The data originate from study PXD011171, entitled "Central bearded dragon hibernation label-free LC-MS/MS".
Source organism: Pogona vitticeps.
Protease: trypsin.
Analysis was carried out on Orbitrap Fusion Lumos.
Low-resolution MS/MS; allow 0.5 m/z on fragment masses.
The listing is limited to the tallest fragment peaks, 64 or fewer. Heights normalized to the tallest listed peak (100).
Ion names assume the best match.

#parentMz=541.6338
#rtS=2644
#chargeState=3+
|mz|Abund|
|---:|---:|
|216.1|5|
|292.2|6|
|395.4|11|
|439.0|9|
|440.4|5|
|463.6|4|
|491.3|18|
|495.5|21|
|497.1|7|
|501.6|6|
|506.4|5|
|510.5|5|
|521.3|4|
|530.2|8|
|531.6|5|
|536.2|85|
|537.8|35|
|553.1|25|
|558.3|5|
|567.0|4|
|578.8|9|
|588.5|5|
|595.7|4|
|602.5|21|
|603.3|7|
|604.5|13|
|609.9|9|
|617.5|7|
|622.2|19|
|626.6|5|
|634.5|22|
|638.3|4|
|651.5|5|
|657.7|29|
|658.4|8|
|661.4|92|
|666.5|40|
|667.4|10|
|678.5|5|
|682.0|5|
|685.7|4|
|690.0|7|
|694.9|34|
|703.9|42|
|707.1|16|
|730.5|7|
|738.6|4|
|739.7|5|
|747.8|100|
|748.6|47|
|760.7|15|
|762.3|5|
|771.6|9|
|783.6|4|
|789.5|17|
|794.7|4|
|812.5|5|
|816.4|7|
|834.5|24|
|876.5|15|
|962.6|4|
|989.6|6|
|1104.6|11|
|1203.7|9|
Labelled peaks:
| m/z | ion |
|---|---|
| 747.8 | y13++ |
| 661.4 | y6 |
| 666.5 | y12++ |
| 553.1 | y10++ |
| 834.5 | b7 |
| 634.5 | b5 |
| 602.5 | y11++ |
| 495.5 | y9++ |
| 491.3 | y4 |
| 789.5 | y7 |
| 876.5 | y8 |
| 604.5 | y5 |
| 395.4 | y7++ |
| 1104.6 | y10 |
| 1203.7 | y11 |
| 439.0 | y8++ |
| 730.5 | b6-NH3 |
| 816.4 | b7-H2O |
| 617.5 | b11++ |
| 292.2 | b2 |
| 989.6 | y9 |
| 510.5 | b9++ |
| 567.0 | b10++ |
| 962.6 | b8 |
Plausible peptides: {"KYQVDLSKGLTNTR": "firm"}
PTMs: none
Formula: C70H119N21O23
Calculated monoisotopic mass: 1621.8788 Da
From protein: Sodium/potassium-transporting ATPase subunit alpha (LOC110081459, A0ABM5F4D5)
Order taken from the database: N12-R14